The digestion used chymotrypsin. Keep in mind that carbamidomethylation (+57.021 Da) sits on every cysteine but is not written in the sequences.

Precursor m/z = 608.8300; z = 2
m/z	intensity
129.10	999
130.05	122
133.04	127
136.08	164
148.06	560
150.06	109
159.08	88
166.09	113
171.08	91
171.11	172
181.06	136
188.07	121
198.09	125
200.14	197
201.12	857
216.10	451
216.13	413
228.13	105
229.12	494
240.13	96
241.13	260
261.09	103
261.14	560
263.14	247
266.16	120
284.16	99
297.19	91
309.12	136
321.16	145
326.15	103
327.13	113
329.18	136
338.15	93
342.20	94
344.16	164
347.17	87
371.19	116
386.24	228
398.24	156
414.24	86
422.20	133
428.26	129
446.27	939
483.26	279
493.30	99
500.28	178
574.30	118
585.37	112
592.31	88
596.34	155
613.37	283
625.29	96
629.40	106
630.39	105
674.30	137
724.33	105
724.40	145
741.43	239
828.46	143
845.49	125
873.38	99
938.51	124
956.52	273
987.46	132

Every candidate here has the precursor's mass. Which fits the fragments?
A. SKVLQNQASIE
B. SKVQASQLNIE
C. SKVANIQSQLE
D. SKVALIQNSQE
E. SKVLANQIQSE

C, peptide SKVANIQSQLE.

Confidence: very strong, 99%
Ions assigned:
148.06,y1
261.14,y2
216.13,b2
386.24,b4
500.28,b5
613.37,b6
741.43,b7
828.46,b8
956.52,b9
130.05,y1-H2O
371.19,y3-H2O
297.19,b3-H2O
483.26,b5-NH3
596.34,b6-NH3
724.40,b7-NH3
938.51,b9-H2O
585.37,a6
326.15,internal QSQ-H2O
329.18,internal IQS
344.16,internal QSQ
398.24,internal VANI